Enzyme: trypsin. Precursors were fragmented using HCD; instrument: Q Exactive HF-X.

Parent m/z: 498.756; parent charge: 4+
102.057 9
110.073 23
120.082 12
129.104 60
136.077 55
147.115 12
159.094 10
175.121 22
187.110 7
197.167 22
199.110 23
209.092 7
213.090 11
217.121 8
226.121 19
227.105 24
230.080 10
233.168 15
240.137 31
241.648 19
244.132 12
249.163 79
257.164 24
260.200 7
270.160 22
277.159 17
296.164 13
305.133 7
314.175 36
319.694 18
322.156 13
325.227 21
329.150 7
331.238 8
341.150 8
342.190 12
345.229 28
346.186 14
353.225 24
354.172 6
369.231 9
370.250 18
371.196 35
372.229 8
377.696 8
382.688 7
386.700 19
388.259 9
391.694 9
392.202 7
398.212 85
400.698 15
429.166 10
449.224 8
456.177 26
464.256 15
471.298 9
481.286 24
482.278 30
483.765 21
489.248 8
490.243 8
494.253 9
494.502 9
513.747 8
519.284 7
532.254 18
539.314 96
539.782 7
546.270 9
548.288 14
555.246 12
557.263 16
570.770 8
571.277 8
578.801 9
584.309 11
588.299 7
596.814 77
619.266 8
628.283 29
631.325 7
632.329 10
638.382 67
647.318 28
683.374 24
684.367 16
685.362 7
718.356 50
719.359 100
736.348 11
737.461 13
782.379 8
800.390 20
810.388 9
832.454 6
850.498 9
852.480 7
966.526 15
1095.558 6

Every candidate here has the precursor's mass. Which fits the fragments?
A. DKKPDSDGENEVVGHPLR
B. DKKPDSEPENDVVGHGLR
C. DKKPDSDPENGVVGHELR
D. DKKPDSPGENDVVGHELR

B. The matched b and y ions number 4 for A, 24 for B, 4 for C and 4 for D.

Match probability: 0.98
Marked peaks:
ion	m/z
y5	539.31
y11³⁺	398.21
y11²⁺	596.81
y6	638.38
int. DVV	314.18
int. DVVG	371.20
b11²⁺	628.28
y3	345.23
int. PEND	456.18
b2-NH3	227.11
imm. H	110.07
y1	175.12
y5²⁺	270.16
y9²⁺	483.77
b7	800.39
b2-H2O	226.12
y4²⁺	241.65
y6²⁺	319.69
b7²⁺	400.70
y9	966.53
y10²⁺	548.29
b2	244.13
int. PENDV	555.25
b5	584.31
int. PDSE	429.17
p-NH3⁴⁺	494.50
b7-H2O²⁺	391.69
y7²⁺	369.23
p-H2O⁴⁺	494.25
imm. E	102.06
b3	372.23
b10²⁺+i	571.28
int. PEN	341.15
b9²⁺	513.75
b10²⁺	570.77
b7-H2O	782.38
b8²⁺	449.22
y11-NH3²⁺	588.30
y8	852.48
int. NDV	329.15
y10	1095.56
Another precursor seems to contribute: WYTGGQER/2 at m/z 498.74, with y4 489.25, y5 546.27, y6 647.32, y7 810.39